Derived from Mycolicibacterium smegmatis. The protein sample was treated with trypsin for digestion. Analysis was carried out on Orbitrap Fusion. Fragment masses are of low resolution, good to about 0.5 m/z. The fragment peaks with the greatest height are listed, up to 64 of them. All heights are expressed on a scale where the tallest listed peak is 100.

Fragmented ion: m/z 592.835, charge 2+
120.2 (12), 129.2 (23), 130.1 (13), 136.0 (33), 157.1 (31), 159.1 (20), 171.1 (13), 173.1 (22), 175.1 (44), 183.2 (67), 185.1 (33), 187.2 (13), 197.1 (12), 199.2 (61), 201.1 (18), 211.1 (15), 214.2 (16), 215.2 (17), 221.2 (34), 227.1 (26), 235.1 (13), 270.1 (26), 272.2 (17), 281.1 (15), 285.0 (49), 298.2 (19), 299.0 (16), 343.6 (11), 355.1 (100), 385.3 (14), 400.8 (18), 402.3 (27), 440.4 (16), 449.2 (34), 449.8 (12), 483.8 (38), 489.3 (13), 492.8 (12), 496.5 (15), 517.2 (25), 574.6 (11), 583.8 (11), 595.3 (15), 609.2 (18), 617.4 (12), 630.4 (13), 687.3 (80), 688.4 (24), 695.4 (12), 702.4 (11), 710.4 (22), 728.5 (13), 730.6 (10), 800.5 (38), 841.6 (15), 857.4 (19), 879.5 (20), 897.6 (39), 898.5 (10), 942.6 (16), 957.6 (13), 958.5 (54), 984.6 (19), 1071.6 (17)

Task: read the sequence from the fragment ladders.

In neutral form, the 2+ precursor at m/z 592.835 has a mass of 1183.655 Da.

y fragments, read from the C-terminus, starting with one water and one proton (19.018):
y1 175.1: +156.1 = R
y 402.3: +227.2 = a gap that may be A + R, or K/Q + V, or L/I + N (this step gives no order)
y 517.2: +114.9 = D
y 630.4: +113.2 = L/I
y 687.3: +56.9 = G
y 800.5: +113.2 = L/I
y 897.6: +97.1 = P
y 984.6: +87.0 = S
y 1071.6: +87.0 = S
From the final y ion to the whole peptide (MH+): 113.1 = L/I

The b series goes from the N-terminus, and its starting value is a proton (1.007):
b2 201.1: +200.1 = a gap that may be A + E, or L/I + S, or T + V (this step gives no order)
b4 385.3: +184.2 = a gap that may be A + L/I, or P + S (this step gives no order)

The steps fix LSSPLGLD<227.2>R, where a mass stands for residues that they leave open. Each L may be isoleucine.

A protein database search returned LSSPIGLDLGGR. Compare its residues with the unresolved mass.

The gap of 227.2 is LGG, calculated 227.127.
Its calculated mass is 1183.656 Da, and the precursor gives 1183.655.

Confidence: confident
Annotated peaks: 157.1 y1-H2O, 173.1 a2, 175.1 y1, 183.2 b2-H2O, 201.1 b2, 214.2 y2-H2O, 270.1 b3-H2O, 385.3 b4, 400.8 y8++, 402.3 y4, 449.2 y9++, 492.8 y10++, 517.2 y5, 583.8 prec-H2O++, 630.4 y6, 687.3 y7, 688.4 y7 isotope, 800.5 y8, 879.5 y9-H2O, 897.6 y9, 898.5 y9 isotope, 984.6 y10, 1071.6 y11